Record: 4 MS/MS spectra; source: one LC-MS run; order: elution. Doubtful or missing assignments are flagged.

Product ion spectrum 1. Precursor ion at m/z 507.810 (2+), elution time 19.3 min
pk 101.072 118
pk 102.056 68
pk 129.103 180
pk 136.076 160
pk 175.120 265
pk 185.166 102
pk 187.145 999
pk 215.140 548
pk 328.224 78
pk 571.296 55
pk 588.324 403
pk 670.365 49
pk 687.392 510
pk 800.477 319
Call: TIIDQRIR, 90%
Peak annotations:
m/z 187.145: a2
m/z 215.140: b2
m/z 687.392: y5
m/z 800.477: y6
m/z 175.120: y1
m/z 101.072: imm. Q
m/z 328.224: b3
m/z 670.365: y5-NH3

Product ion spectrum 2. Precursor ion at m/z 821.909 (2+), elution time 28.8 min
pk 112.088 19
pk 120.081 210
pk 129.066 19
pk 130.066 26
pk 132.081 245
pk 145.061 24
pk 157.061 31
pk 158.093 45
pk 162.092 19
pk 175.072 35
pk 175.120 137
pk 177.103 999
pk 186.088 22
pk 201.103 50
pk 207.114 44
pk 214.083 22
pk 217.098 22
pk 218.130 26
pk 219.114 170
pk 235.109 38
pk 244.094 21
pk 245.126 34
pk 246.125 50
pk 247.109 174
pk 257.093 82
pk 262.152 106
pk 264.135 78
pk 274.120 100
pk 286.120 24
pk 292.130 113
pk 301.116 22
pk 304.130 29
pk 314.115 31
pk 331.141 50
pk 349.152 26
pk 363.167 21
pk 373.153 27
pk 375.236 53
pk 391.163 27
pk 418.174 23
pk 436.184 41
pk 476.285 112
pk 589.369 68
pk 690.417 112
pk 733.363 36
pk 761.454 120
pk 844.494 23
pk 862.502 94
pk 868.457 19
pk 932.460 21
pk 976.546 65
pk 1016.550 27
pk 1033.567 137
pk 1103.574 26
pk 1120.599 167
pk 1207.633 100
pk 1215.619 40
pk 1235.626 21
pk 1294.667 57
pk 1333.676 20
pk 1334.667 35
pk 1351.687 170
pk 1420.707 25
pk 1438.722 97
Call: FSSNSSGNTATLTISR, 45%; else FSSSNSGNTATLTISR, 30%
Peak annotations (first sequence):
m/z 120.081: imm. F
m/z 1120.599: y11
m/z 1033.567: y10
m/z 175.120: y1
m/z 761.454: y7
m/z 690.417: y6
m/z 476.285: y4
m/z 262.152: y2
m/z 1207.633: y12
m/z 862.502: y8
m/z 589.369: y5
m/z 976.546: y9
m/z 375.236: y3
m/z 158.093: y1-NH3
m/z 207.114: a2
m/z 436.184: b4
m/z 235.109: b2
m/z 245.126: y2-NH3
m/z 304.130: b3-H2O
m/z 1016.550: y10-NH3
m/z 1103.574: y11-NH3
m/z 844.494: y8-H2O
m/z 418.174: b4-H2O
m/z 217.098: b2-H2O
m/z 112.088: imm. R-NH3

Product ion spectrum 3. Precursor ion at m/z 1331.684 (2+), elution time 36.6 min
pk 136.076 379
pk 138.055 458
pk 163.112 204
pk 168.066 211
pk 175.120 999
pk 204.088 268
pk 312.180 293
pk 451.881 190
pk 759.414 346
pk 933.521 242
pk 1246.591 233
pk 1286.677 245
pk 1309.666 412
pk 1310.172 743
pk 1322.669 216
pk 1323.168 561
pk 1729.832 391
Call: LTYGQTLRPIC(+57.02)LPC(+57.02)TEGTNQALR, 60%
Peak annotations:
m/z 175.120: y1
m/z 1323.168: p-NH3++
m/z 1729.832: y15
m/z 136.076: imm. Y
m/z 759.414: y7
m/z 933.521: b8
m/z 1246.591: y11
m/z 1322.669: p-H2O++

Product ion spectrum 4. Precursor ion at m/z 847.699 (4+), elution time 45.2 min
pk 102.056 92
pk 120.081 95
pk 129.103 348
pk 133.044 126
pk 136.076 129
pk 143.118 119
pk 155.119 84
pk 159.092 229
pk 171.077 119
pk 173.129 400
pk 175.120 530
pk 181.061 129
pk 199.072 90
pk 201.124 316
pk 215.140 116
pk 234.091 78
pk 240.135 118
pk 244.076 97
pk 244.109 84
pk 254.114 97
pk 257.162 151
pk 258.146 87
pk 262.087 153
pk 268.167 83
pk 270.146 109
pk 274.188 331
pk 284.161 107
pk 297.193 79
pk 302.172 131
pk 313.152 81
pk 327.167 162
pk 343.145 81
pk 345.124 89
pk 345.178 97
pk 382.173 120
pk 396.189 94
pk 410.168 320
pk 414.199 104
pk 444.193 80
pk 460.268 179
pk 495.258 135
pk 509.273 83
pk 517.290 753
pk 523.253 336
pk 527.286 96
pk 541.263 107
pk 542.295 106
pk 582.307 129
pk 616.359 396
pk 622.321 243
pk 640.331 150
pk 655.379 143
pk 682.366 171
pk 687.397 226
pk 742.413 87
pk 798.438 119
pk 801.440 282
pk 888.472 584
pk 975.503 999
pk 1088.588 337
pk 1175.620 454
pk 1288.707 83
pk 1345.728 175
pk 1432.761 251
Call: ESGPGLVKPSQTLSLTC(+57.02)TVSGLSLSSNAVGWVR, 99%
Peak annotations:
m/z 975.503: y9
m/z 517.290: y4
m/z 888.472: y8
m/z 175.120: y1
m/z 1175.620: y11
m/z 173.129: int. LS-CO
m/z 616.359: y5
m/z 1088.588: y10
m/z 523.253: b6-H2O
m/z 274.188: y2
m/z 410.168: b5-H2O
m/z 201.124: int. LS
m/z 801.440: y7
m/z 1432.761: y14
m/z 622.321: b7-H2O
m/z 159.092: imm. W
m/z 687.397: y6
m/z 460.268: y3
m/z 1345.728: y13
m/z 682.366: b14-H2O++
m/z 262.087: int. TC(+57.02)
m/z 257.162: y2-NH3
m/z 640.331: b7
m/z 302.172: int. TLS
m/z 582.307: b12-H2O++
m/z 133.044: imm. C(cam)
m/z 798.438: b16++
m/z 240.135: int. SGL-H2O
m/z 215.140: int. TL
m/z 284.161: int. TLS-H2O
m/z 541.263: b6
m/z 414.199: int. PSQT
m/z 244.076: int. TC(+57.02)-H2O
m/z 345.178: int. TVSG
m/z 527.286: int. PSQTL
m/z 102.056: a1
m/z 199.072: b2-H2O
m/z 258.146: int. SGL
m/z 244.109: int. GW
m/z 268.167: int. PGL
m/z 1288.707: y12
m/z 313.152: int. PSQ
m/z 234.091: int. TC(+57.02)-CO

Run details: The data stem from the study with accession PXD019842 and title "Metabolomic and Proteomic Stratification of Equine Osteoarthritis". The sample analysed here came from Equus caballus. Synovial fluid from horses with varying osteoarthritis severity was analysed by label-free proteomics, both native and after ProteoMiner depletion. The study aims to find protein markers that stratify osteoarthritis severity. The sample: material: synovial fluid; extract: native (no depletion). Peptides were generated by digestion with trypsin. MS used: Q Exactive.